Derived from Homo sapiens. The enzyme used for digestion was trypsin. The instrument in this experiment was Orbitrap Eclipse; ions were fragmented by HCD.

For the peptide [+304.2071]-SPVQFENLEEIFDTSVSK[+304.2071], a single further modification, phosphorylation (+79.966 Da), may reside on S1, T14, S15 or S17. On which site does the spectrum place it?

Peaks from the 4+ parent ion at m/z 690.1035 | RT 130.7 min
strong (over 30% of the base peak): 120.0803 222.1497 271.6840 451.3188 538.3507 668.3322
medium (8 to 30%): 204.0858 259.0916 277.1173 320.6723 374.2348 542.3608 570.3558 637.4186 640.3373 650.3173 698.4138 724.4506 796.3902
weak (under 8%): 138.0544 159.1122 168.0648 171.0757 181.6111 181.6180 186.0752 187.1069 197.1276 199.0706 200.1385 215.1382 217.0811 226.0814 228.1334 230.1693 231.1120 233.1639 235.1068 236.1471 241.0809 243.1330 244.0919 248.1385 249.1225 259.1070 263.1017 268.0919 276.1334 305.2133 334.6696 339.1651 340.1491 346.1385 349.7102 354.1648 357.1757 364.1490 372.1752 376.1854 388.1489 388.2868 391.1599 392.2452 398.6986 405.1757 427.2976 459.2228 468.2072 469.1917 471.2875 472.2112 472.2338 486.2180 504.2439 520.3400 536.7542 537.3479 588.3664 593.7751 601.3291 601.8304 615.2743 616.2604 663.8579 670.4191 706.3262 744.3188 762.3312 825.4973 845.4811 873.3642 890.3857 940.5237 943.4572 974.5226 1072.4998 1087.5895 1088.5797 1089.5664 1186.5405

The residue carrying it is S1: [+304.2071]-S[+79.9663]PVQFENLEEIFDTSVSK[+304.2071]. b1 at 472.2112, b3 at 668.3322 and b4 at 796.3902 can be matched with the modification on S1, but not with it on T14. Ion(s) b3 at 668.3322, y4 at 724.4506 and b4 at 796.3902: match for S1, no match for S15. Checked against y2 at 538.3507, b3 at 668.3322 and b4 at 796.3902: S1 fits, no fit for S17.

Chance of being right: 99%
Fragment annotation: y1 at 451.3188, y2 at 538.3507, y3 at 637.4186, y4 at 724.4506, y5 at 825.4973, y6 at 940.5237, y7 at 1087.5895, b1 at 472.2112, b3 at 668.3322, b4 at 796.3902, b5 at 943.4572, b6 at 1072.4998, b7 at 1186.5405, y2-H2O at 520.3400, b2-H3PO4 at 471.2875, b3-H3PO4 at 570.3558, b3-H2O at 650.3173, b4-H3PO4 at 698.4138, b5-H3PO4 at 845.4811, b6-H3PO4 at 974.5226, a3 at 640.3373, SV-CO internal at 159.1122, SV internal at 187.1069, PV internal at 197.1276, DT-H2O internal at 199.0706, VQ-CO internal at 200.1385, LE-CO internal at 215.1382, DT internal at 217.0811, EN-H2O internal at 226.0814, VQ internal at 228.1334, FD-CO internal at 235.1068, EE-H2O internal at 241.0809, LE internal at 243.1330, EN internal at 244.0919, QF-CO internal at 248.1385, FE-CO internal at 249.1225, EE internal at 259.0916, FE-H2O internal at 259.1070, FD internal at 263.1017, QF internal at 276.1334, FE internal at 277.1173, ENL-H2O internal at 339.1651, FDT-H2O internal at 346.1385, LEE-H2O internal at 354.1648, ENL internal at 357.1757, FDT internal at 364.1490, LEE internal at 372.1752, IFD internal at 376.1854, FEN internal at 391.1599, QFE internal at 405.1757, ENLE internal at 486.2180, VQFE internal at 504.2439, immonium F at 120.0803, tag ion at 305.2133